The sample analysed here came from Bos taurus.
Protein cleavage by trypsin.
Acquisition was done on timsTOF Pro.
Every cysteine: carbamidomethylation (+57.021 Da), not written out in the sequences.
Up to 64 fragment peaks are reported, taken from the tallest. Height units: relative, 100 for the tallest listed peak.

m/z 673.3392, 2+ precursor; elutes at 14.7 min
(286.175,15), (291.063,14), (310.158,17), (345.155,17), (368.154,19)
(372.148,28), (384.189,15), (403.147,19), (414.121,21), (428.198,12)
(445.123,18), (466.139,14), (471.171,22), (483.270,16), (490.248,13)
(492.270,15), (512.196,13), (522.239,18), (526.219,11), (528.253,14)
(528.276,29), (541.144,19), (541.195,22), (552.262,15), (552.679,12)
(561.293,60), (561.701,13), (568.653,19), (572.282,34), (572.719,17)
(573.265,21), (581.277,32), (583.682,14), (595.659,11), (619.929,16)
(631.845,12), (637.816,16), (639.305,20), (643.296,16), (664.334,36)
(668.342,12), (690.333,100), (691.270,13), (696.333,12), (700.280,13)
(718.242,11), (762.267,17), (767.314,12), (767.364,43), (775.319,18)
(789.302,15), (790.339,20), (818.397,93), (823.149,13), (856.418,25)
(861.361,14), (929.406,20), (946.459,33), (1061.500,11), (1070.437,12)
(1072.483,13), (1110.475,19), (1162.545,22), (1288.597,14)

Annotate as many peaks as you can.
y5 (561.29), y6 (690.33), y7 (818.40), y8 (946.46), y10++ (581.28), y11++ (637.82), b3 (286.18), b5 (528.28), b8 (856.42), y9-NH3++ (522.24), y10-H2O++ (572.28), b6-NH3 (639.31), b7-H2O (767.36), precursor-H2O++ (664.33)

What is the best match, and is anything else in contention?
ALTNQQEASVER, 0.99

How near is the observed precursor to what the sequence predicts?
Calculated m/z 673.3390 implies an error of +0.4 ppm.

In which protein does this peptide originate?
Dynactin subunit 1 (DCTN1, A0A3Q1LJA4), residues 571 to 582.

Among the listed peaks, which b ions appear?
b3, b5 and b8.